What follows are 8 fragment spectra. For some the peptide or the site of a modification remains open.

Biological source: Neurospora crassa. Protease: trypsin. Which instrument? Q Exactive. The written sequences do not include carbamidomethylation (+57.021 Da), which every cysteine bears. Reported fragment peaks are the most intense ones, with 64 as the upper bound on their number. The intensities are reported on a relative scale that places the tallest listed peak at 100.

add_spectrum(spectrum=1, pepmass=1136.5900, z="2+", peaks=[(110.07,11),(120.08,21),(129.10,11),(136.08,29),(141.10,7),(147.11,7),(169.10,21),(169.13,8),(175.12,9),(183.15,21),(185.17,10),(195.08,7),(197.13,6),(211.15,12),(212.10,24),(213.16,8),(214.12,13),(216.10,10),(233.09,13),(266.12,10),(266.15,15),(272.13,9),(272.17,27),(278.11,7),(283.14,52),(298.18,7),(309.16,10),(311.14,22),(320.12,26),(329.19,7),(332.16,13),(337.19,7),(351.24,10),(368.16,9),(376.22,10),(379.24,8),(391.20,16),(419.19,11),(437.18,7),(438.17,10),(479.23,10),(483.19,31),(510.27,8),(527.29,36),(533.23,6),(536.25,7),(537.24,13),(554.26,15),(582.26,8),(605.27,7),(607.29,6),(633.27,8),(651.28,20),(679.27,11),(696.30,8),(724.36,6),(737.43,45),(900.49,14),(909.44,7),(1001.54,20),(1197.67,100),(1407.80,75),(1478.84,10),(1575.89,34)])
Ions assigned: 175.12 y1 +R, 272.17 y2 +P, 527.29 y5 +PTG, 737.43 y7 +PI, 900.49 y8 +Y, 1001.54 y9 +T, 1197.67 y11 +PV, 1407.80 y13 +PI, 1478.84 y14 +A, 1575.89 y15 +P, 311.14 b2 +YF, 368.16 b3 +G, 483.19 b4 +D, 582.26 b5 +V, 696.30 b6 +N, 510.27 y5-17, 679.27 b6-17, 283.14 a2, 554.26 a5, 141.10 internal PA-28, 169.10 internal PA, 169.13 internal PV-28, 183.15 internal PI-28, 197.13 internal PV, 211.15 internal PI, 212.10 internal NP, 214.12 internal VN, 266.15 internal PAP, 272.13 internal GDV, 298.18 internal PVT, 320.12 internal FGD, 379.24 internal PAPI, 419.19 internal FGDV, 120.08 F immonium, 136.08 Y immonium
Best match: YFGDVNPAPIPVTYPIPTGPR at M+1 (prob. 98%)
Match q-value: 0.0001; Taxon: Neurospora crassa; Precursor neutral mass: 2271.165 Da (M+1 peak)

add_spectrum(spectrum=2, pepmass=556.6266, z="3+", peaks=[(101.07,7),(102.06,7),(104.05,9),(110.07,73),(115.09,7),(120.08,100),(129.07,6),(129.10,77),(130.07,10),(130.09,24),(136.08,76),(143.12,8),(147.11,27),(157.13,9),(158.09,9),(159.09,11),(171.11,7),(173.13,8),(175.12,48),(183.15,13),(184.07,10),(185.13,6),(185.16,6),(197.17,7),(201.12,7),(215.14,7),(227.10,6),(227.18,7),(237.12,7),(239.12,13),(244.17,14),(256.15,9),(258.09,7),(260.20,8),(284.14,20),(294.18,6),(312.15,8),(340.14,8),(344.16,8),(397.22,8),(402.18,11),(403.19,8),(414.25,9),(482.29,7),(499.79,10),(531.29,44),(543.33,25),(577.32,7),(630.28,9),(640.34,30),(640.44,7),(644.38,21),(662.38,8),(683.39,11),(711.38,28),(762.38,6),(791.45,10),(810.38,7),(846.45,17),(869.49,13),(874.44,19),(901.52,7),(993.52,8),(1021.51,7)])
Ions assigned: 147.11 y1 +K, 260.20 y2 +I, 543.33 y4 +PW, 239.12 b2 +HT, 402.18 b3 +Y, 630.28 b5 +PM, 129.10 y1-18, 130.09 y1-17, 104.05 M immonium, 110.07 H immonium, 136.08 Y immonium, 159.09 W immonium
Best match: HTYPMLLMHPWIK at M+1 (prob. 75%); other (prob. 25%)
Precursor neutral mass: 1666.858 Da (M+1 peak)

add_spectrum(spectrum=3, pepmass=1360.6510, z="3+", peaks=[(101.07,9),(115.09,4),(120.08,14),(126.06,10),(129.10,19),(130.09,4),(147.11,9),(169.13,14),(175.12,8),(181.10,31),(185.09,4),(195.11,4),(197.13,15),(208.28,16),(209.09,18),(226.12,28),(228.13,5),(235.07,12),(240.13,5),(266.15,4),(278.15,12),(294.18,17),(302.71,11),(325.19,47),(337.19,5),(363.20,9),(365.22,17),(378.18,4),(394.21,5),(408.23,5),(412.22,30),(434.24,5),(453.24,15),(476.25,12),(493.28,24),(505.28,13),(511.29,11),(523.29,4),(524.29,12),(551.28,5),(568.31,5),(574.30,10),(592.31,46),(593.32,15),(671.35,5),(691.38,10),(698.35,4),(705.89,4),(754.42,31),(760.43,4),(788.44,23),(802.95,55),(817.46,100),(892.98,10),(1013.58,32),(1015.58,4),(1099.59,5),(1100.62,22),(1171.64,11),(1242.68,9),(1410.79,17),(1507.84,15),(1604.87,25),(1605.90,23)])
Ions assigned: 147.11 y1 +K, 294.18 y2 +F, 365.22 y3 +A, 493.28 y4 +Q, 817.46 y7 +PQV, 1013.58 y9 +PV, 1100.62 y10 +S, 1171.64 y11 +A, 1242.68 y12 +A, 1410.79 y14 +PA, 705.89 y14^2+, 1507.84 y15 +P, 754.42 y15^2+, 1604.87 y16 +P, 802.95 y16^2+, 235.07 b2 +SM(ox), 129.10 y1-18, 130.09 y1-17, 476.25 y4-17, 892.98 y18-18^2+, 169.13 internal VP-28, 185.09 internal PS, 195.11 internal PP, 197.13 internal VP, 226.12 internal PQ, 228.13 internal LN, 240.13 internal PAA, 266.15 internal PPA, 325.19 internal PVQ, 337.19 internal PPAA, 363.20 internal PPPA, 408.23 internal PPAAA, 412.22 internal PSLN, 434.24 internal PPPAA, 453.24 internal PQVQ, 505.28 internal PPPAAA, 511.29 internal PSLNV, 671.35 internal PQVQAF, 101.07 Q immonium, 120.08 F immonium
Best match: SM(ox)SGQS(ph)FDDVFGPSLNVPVQSPTPPPAAASPVPQVQAFK at M+2 (prob. 25%); SM(ox)SGQSFDDVFGPSLNVPVQS(ph)PTPPPAAASPVPQVQAFK at M+2 (prob. 25%); SM(ox)S(ph)GQSFDDVFGPSLNVPVQSPTPPPAAASPVPQVQAFK at M+2 (prob. 20%); SM(ox)SGQSFDDVFGPSLNVPVQSPT(ph)PPPAAASPVPQVQAFK at M+2 (prob. 10%); other (prob. 20%)
Same sequence; the site is what is uncertain.
Precursor neutral mass: 4078.931 Da (M+2 peak)

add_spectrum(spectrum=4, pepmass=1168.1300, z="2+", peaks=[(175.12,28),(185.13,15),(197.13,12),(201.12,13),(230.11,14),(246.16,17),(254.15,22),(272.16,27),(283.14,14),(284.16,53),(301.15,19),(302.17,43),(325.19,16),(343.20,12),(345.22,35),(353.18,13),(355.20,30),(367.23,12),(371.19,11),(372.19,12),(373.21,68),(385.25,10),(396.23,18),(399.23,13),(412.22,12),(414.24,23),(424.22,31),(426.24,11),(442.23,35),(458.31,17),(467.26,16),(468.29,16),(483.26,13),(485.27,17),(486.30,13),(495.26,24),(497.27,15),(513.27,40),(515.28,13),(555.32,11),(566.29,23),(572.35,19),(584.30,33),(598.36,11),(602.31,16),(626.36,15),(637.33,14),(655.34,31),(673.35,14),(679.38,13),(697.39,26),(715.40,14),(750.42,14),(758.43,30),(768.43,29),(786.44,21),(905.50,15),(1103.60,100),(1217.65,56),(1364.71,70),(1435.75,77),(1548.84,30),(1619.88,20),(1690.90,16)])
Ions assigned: 175.12 y1 +R, 246.16 y2 +A, 345.22 y3 +V, 458.31 y4 +I, 572.35 y5 +N, 758.43 y6 +W, 905.50 y7 +F, 1103.60 y9 +PT, 1217.65 y10 +N, 1364.71 y11 +F, 1435.75 y12 +A, 1548.84 y13 +I, 1619.88 y14 +A, 1690.90 y15 +A, 302.17 b3 +TSL, 373.21 b4 +A, 486.30 b5 +I, 715.40 b8 +SAA, 786.44 b9 +A, 284.16 b3-18, 355.20 b4-18, 468.29 b5-18, 555.32 b6-18, 626.36 b7-18, 697.39 b8-18, 768.43 b9-18, 185.13 internal LA, 201.12 internal SL, 230.11 internal SAA, 254.15 internal SLA-18, 272.16 internal SLA, 301.15 internal SAAA, 343.20 internal AISA, 385.25 internal SLAI
Best match: TSLAISAAAIAFNPTFWNIVAR at M+1 (prob. 99%)
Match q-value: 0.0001; Taxon: Neurospora crassa; Precursor neutral mass: 2334.245 Da (M+1 peak)

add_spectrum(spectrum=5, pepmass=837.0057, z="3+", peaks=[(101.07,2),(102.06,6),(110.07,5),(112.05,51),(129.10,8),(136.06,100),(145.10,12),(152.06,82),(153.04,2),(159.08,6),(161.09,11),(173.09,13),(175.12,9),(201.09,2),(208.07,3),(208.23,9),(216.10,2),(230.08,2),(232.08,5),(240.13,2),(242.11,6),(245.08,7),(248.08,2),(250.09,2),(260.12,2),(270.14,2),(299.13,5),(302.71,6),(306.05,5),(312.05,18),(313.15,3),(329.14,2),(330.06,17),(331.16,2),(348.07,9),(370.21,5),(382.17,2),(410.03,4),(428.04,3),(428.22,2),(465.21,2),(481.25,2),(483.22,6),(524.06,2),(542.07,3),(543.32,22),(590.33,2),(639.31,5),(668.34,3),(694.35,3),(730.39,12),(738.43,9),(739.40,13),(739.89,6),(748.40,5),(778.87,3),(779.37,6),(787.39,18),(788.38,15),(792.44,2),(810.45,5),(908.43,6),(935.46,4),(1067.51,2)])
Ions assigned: 161.09 y2 +AA, 173.09 b2 +TA, 260.12 b3 +S, 331.16 b4 +A, 242.11 b3-18, 313.15 b4-18, 145.10 a2, 102.06 E immonium
Best match: TASASTVGVTNGTTNDGSSS(ph)NGGDEAA at M+1 (prob. 15%); TASASTVGVTNGTTNDGSS(ph)SNGGDEAA at M+1 (prob. 15%); TASASTVGVTNGTTNDGS(ph)SSNGGDEAA at M+1 (prob. 15%); other (prob. 55%)
Same sequence; the site is what is uncertain.
Precursor neutral mass: 2507.995 Da (M+1 peak)

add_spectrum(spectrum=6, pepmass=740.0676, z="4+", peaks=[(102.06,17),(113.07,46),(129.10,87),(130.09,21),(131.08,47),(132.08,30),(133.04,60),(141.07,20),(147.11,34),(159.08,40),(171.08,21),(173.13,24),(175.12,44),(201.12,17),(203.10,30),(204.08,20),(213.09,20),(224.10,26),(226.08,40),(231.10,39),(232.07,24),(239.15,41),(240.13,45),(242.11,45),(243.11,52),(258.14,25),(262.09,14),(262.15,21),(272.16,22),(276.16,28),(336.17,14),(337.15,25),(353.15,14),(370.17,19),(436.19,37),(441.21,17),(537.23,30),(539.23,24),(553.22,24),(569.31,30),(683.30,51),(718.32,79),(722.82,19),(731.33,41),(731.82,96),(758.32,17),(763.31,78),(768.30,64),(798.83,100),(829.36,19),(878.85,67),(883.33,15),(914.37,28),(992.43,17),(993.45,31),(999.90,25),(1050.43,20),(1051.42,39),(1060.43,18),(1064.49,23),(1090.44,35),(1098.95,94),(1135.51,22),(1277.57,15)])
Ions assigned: 147.11 y1 +K, 276.16 y2 +E, 436.19 y3 +C, 537.23 y4 +T, 768.30 y6 +AC, 883.33 y7 +D, 1051.42 y9 +PA, 683.30 y12^2+ +GTR, 763.31 y13^2+ +C, 798.83 y14^2+ +A, 878.85 y15^2+ +C, 914.37 y16^2+ +A, 999.90 y18^2+ +GN, 1050.43 y19^2+ +T, 1098.95 y20^2+ +P, 159.08 b2 +AS, 129.10 y1-18, 130.09 y1-17, 258.14 y2-18, 1090.44 y20-17^2+, 141.07 b2-18, 242.11 b3-18, 131.08 a2, 203.10 internal TE-28, 204.08 internal AC-28, 213.09 internal TE-18, 231.10 internal TE, 232.07 internal AC, 243.11 internal NQ, 262.09 internal CT, 370.17 internal PTGN, 441.21 internal PTGNA, 102.06 E immonium, 133.04 C(cam) immonium
Best match: ASTENQKPTGNACACGTRPADACTCEK at M+2 (prob. 90%); ASTEN(deam)QKPTGNACACGTRPADACTCEK at M+1 (prob. 10%)
The 1 Da shift has two readings: isotope or deamidation.
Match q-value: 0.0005; Taxon: Neurospora crassa; Precursor neutral mass: 2956.241 Da (M+2 peak)

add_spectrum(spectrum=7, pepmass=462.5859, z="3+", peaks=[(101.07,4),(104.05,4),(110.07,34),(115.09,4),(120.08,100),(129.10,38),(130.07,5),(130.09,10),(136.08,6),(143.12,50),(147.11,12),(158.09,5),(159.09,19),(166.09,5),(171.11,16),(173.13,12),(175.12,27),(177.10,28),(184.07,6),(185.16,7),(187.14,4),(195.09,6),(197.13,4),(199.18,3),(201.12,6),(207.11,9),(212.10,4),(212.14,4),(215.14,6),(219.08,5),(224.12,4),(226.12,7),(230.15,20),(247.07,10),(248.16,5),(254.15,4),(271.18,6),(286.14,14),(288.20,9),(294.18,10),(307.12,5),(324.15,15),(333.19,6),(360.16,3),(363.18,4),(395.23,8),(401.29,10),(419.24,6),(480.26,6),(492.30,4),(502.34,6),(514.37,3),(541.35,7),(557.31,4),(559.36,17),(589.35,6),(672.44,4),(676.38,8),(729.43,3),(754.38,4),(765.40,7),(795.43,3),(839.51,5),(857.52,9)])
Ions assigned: 175.12 y1 +R, 288.20 y2 +I, 401.29 y3 +L, 502.34 y4 +T, 559.36 y5 +G, 672.44 y6 +L, 857.52 y8 +GQ, 158.09 y1-17, 271.18 y2-17, 541.35 y5-18, 839.51 y8-18, 177.10 a2, 363.18 a3, 143.12 internal LG-28, 171.11 internal LG, 187.14 internal TL-28, 195.09 internal HG, 197.13 internal TL-18, 215.14 internal TL, 324.15 internal WH, 101.07 Q immonium, 110.07 H immonium, 120.08 F immonium, 159.09 W immonium
Best match: GFWHGQLGTLIR at M+1 (prob. 99%)
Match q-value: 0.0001; Taxon: Neurospora crassa; Precursor neutral mass: 1384.736 Da (M+1 peak)

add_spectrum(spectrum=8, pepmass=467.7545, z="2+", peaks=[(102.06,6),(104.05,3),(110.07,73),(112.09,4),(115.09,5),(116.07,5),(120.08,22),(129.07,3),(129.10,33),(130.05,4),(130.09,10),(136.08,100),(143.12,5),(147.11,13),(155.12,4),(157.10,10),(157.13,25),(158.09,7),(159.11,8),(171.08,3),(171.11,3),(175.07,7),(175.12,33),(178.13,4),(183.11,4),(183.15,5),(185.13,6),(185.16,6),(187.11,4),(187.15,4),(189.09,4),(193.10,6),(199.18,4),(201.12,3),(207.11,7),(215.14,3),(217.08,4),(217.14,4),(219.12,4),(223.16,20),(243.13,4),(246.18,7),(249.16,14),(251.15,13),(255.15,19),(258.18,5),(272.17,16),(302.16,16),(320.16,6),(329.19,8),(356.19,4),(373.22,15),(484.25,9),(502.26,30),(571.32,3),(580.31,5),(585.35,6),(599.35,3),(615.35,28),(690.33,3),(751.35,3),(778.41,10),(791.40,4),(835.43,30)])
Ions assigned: 175.12 y1 +R, 272.17 y2 +P, 373.22 y3 +T, 502.26 y4 +E, 615.35 y5 +I, 778.41 y6 +Y, 835.43 y7 +G, 157.10 b2 +VG, 320.16 b3 +Y, 158.09 y1-17, 255.15 y2-17, 356.19 y3-17, 484.25 y4-18, 129.10 a2, 215.14 internal IE-28, 243.13 internal IE, 102.06 E immonium, 112.09 R-17 immonium, 136.08 Y immonium
Best match: VGYIETPR (prob. 99%)
Precursor error: +2.6 ppm; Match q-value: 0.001; Taxon: Neurospora crassa; Precursor neutral mass: 933.494 Da; Peptide ends: one end was not made by the enzyme